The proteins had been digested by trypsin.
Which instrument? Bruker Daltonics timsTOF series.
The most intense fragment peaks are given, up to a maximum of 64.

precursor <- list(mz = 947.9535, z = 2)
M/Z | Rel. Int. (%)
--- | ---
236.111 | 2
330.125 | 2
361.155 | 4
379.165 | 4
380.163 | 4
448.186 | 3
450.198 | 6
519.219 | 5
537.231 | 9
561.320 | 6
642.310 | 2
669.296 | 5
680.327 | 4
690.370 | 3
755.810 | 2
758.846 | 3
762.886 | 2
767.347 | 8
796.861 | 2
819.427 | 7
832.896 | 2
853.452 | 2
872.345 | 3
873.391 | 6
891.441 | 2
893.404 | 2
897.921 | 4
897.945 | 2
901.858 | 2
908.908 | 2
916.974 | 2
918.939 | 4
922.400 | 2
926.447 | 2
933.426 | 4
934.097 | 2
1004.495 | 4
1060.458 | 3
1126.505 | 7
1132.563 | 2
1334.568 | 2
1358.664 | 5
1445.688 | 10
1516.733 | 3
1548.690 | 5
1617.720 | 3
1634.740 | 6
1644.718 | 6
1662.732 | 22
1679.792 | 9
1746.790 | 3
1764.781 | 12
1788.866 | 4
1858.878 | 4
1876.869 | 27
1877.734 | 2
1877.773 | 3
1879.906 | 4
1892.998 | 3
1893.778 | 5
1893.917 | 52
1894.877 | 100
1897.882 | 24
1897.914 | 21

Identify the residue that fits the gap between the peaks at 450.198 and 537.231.
The observed gap, 87.033, agrees with the residue mass of serine (S), 87.032.

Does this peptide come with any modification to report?
No modification to report.

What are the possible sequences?
  NTYASPEQWQEKAETL (90%)

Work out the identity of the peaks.
- b3-H2O+, 361.155
- b3+, 379.165
- b4+, 450.198
- b5-H2O+, 519.219
- b5+, 537.231
- y5+, 561.320
- PEQWQ internal, 669.296
- y6+, 690.370
- b13-NH3++, 758.846
- b13++, 767.347
- b15-H2O++, 873.391
- y8+, 1004.495
- b9-NH3+, 1060.458
- y9+, 1132.563
- b11+, 1334.568
- y11+, 1358.664
- y12+, 1445.688
- y13+, 1516.733
- a14+, 1634.740
- b14-H2O+, 1644.718
- b14+, 1662.732
- y14+, 1679.792
- b15-NH3+, 1746.790
- precursor+, 1894.877

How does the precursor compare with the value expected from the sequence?
Error in ppm: +9.5 (calculated m/z 947.9445).

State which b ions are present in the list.
b3, b4, b5, b11, b13 and b14.

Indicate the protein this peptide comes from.
Phosphoenolpyruvate carboxykinase (ATP) (pckA, Q8X733, Escherichia coli), residues 498 to 513.